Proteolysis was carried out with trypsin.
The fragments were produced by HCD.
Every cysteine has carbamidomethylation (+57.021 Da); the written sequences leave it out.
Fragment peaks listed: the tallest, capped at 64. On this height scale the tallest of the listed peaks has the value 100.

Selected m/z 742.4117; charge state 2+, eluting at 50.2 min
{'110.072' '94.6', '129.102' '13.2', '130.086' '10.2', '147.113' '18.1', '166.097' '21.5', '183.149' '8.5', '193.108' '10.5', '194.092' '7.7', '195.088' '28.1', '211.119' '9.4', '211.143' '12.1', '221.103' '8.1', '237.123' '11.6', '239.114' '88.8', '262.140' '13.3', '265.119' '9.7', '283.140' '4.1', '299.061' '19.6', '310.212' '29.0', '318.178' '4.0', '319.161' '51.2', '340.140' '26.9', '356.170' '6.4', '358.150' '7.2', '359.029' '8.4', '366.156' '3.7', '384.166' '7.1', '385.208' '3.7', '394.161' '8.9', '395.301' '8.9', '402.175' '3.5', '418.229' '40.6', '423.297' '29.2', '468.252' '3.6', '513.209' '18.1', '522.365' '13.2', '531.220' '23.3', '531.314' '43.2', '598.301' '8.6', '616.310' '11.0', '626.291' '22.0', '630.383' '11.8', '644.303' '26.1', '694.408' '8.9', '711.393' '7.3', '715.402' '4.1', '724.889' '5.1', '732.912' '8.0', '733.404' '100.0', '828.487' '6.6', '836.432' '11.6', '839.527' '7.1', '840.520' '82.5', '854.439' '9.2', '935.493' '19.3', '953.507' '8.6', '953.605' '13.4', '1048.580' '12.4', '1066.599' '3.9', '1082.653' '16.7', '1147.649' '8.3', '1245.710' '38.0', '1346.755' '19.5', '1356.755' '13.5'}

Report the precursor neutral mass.
Computed: 1482.809 Da. Method: (m/z − 1.00728) × 2.

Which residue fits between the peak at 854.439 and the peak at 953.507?
Gap of 99.068 observed, consistent with residue mass 99.068 for valine (V).

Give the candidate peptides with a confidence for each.
HTYEIPLVLVGN[+0.9840]K (prob. 99%)

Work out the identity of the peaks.
imm. H	110.072
y1-H2O	129.102
y1-NH3	130.086
y1	147.113
int IP-CO	183.149
a2	211.119
int IP	211.143
b2-H2O	221.103
int TY-CO	237.123
b2	239.114
y2	262.140
int TY	265.119
int PLV	310.212
y3	319.161
b3-H2O	384.166
int LVGN[+0.9840]	385.208
int TYE	394.161
b3	402.175
y4	418.229
int IPLV	423.297
b8-H2O 2+	468.252
b4-H2O	513.209
int PLVLV	522.365
b4	531.220
y5	531.314
a5	616.310
b5-H2O	626.291
y6	630.383
b5	644.303
prec-H2O 2+	733.404
b7-H2O	836.432
y8	840.520
b7	854.439
b8-H2O	935.493
b8	953.507
y9	953.605
b9-H2O	1048.580
b9	1066.599
y10	1082.653
b10-H2O	1147.649
y11	1245.710
y12	1346.755

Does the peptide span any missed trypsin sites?
No site was missed.

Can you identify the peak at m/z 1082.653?
m/z 1082.653: y10, the last 10 residues (EIPLVLVGNK), charge 1+.

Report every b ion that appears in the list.
b2, b3, b4, b5, b7, b8 and b9.

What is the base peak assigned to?
m/z 733.404 is due to prec-H2O 2+, that is, the whole peptide after loss of water.